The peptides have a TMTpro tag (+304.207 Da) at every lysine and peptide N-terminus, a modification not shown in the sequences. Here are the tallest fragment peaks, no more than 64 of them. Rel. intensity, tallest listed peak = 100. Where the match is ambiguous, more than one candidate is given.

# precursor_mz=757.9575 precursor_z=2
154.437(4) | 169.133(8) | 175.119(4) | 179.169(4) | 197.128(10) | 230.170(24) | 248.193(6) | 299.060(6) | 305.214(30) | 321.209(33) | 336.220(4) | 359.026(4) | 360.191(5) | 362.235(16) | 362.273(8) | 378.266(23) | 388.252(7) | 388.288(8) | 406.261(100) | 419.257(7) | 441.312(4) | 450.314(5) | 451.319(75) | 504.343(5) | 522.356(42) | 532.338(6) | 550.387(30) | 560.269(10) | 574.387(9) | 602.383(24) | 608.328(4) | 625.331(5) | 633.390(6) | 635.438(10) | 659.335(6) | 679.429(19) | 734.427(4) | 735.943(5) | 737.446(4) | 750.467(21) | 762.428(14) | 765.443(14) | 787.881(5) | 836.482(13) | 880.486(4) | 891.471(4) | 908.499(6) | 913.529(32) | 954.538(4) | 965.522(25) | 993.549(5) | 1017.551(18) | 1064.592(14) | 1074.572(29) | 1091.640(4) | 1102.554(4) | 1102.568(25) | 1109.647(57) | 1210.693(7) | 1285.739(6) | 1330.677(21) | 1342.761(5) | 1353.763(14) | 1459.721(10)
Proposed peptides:
* TPVYAEVK, probability 0.99
Modifications: only the fixed ones; Chemical formula: C58[13C]14H117N11[15N]4O19; Precursor error: +0.2 ppm; Share of listed intensity explained: 57%; Backbone bonds with an ion: 6 of 7; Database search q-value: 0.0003; Stretches of unproven order: P2-V3
Identified fragments: {"internal PV-28": 169.133, "internal PV": 197.128, "tag ion": 305.214, "internal PVY": 360.191, "a1": 378.266, "b1": 406.261, "y1": 451.319, "y2": 550.387, "internal PVYAE": 560.269, "a3": 574.387, "b3": 602.383, "internal PVYAEV": 659.335, "y3": 679.429, "a4": 737.446, "y4": 750.467, "b4": 765.443, "b5": 836.482, "y5": 913.529, "b6": 965.522, "b7": 1064.592, "y7-18": 1091.640, "y7": 1109.647}

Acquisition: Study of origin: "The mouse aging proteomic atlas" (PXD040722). Material from Mus musculus was analysed. Sample details: strain: C57BL/6J; genotype: wild type; mixed in run: ages 6, 15, 24 and 30 months. The protease used was trypsin. Instrument for these spectra: Orbitrap Fusion Lumos.